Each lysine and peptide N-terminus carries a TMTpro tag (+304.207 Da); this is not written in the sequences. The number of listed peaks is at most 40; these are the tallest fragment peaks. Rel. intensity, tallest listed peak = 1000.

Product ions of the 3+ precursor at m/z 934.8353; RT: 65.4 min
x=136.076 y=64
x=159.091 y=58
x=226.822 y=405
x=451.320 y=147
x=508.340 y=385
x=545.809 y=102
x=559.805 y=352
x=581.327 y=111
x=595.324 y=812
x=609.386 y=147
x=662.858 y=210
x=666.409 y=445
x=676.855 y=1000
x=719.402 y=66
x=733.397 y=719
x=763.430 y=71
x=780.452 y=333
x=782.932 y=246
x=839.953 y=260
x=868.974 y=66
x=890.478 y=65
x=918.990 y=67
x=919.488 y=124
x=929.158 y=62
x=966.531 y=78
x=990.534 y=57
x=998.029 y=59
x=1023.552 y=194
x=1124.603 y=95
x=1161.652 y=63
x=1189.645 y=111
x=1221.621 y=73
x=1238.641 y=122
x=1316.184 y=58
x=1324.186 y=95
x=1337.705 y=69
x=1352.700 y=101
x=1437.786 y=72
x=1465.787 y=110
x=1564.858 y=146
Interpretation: RMQAAGAQAYLVNTGWNGTGK
Confidence in the match: high
Formula: C110[13C]14H198N32[15N]4O35S; Theoretical neutral mass: 2801.4892 Da; Backbone bonds with an ion: 13 of 20; Measured neutral mass: 2801.484 Da
Peak identities: 676.855 -> b_10^2+; 595.324 -> b_9^2+; 733.397 -> b_11^2+; 666.409 -> y_4; 508.340 -> y_2; 559.805 -> b_8^2+; 780.452 -> y_5; 839.953 -> b_13^2+; 782.932 -> b_12^2+; 1023.552 -> y_7; 451.320 -> y_1; 609.386 -> y_3; 1564.858 -> b_12; 919.488 -> b_15^2+ 13C; 1238.641 -> y_9; 1189.645 -> b_9; 1465.787 -> b_11; 1352.700 -> b_10; 1124.603 -> y_8; 966.531 -> y_6; 1221.621 -> y_9-NH3; 1437.786 -> a_11; 763.430 -> y_5-NH3; 1337.705 -> y_10; 918.990 -> b_15^2+; 890.478 -> b_14^2+; 136.076 -> immonium Y; 1161.652 -> a_9; 929.158 -> precursor-NH3^3+; 159.091 -> immonium W

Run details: The protease used was trypsin. For these measurements the instrument was Orbitrap Fusion Lumos.